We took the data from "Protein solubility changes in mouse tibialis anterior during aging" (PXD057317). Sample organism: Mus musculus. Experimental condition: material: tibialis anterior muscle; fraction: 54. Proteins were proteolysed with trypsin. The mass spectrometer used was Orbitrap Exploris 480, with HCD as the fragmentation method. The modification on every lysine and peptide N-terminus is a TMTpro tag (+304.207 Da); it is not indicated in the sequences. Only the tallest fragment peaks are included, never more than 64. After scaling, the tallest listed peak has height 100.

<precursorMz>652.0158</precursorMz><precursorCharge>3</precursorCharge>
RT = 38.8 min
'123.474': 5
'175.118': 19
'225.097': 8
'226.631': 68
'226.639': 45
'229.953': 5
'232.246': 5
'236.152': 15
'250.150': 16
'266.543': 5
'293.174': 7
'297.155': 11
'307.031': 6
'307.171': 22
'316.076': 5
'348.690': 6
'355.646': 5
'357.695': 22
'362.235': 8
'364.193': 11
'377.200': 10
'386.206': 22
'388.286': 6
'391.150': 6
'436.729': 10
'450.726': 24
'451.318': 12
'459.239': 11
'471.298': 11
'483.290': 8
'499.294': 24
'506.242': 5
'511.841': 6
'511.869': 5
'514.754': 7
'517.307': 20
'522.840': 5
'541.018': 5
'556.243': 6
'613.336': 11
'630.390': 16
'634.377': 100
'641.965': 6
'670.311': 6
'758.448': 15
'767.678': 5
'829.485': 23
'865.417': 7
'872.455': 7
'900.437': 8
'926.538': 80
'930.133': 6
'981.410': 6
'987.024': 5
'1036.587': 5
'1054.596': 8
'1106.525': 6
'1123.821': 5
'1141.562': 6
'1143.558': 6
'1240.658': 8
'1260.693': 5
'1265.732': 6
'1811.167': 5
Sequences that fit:
* GHNTGEQPAQLGLATR, probability 0.99
PTMs: only the fixed ones
Elemental formula: C76[13C]7H137N25[15N]2O27
Calculated mass: 1953.0353 Da
Explained intensity: 48%
Bonds covered: 12 of 15
Organism: Mus musculus
Neutral mass: 1953.026 Da
Peaks accounted for:
'123.474': 5 "n/a"
'175.118': 19 "y1"
'225.097': 8 "n/a"
'226.631': 68 "n/a"
'226.639': 45 "n/a"
'229.953': 5 "n/a"
'232.246': 5 "n/a"
'236.152': 15 "n/a"
'250.150': 16 "b2++"
'266.543': 5 "n/a"
'293.174': 7 "n/a"
'297.155': 11 "internal QPA"
'307.031': 6 "n/a"
'307.171': 22 "b3++"
'316.076': 5 "n/a"
'348.690': 6 "b4-H2O++"
'355.646': 5 "n/a"
'357.695': 22 "b4++"
'362.235': 8 "b1"
'364.193': 11 "n/a"
'377.200': 10 "b5-H2O++"
'386.206': 22 "b5++"
'388.286': 6 "n/a"
'391.150': 6 "n/a"
'436.729': 10 "n/a"
'450.726': 24 "b6++"
'451.318': 12 "n/a"
'459.239': 11 "n/a"
'471.298': 11 "a2"
'483.290': 8 "n/a"
'499.294': 24 "b2"
'506.242': 5 "b7-NH3++"
'511.841': 6 "n/a"
'511.869': 5 "n/a"
'514.754': 7 "b7++"
'517.307': 20 "y5"
'522.840': 5 "n/a"
'541.018': 5 "n/a"
'556.243': 6 "n/a"
'613.336': 11 "b3"
'630.390': 16 "y6"
'634.377': 100 "n/a"
'641.965': 6 "n/a"
'670.311': 6 "n/a"
'758.448': 15 "y7"
'767.678': 5 "n/a"
'829.485': 23 "y8"
'865.417': 7 "n/a"
'872.455': 7 "a6"
'900.437': 8 "b6"
'926.538': 80 "y9"
'930.133': 6 "n/a"
'981.410': 6 "n/a"
'987.024': 5 "n/a"
'1036.587': 5 "y10-H2O"
'1054.596': 8 "y10"
'1106.525': 6 "n/a"
'1123.821': 5 "n/a"
'1141.562': 6 "n/a"
'1143.558': 6 "n/a"
'1240.658': 8 "y12"
'1260.693': 5 "n/a"
'1265.732': 6 "n/a"
'1811.167': 5 "n/a"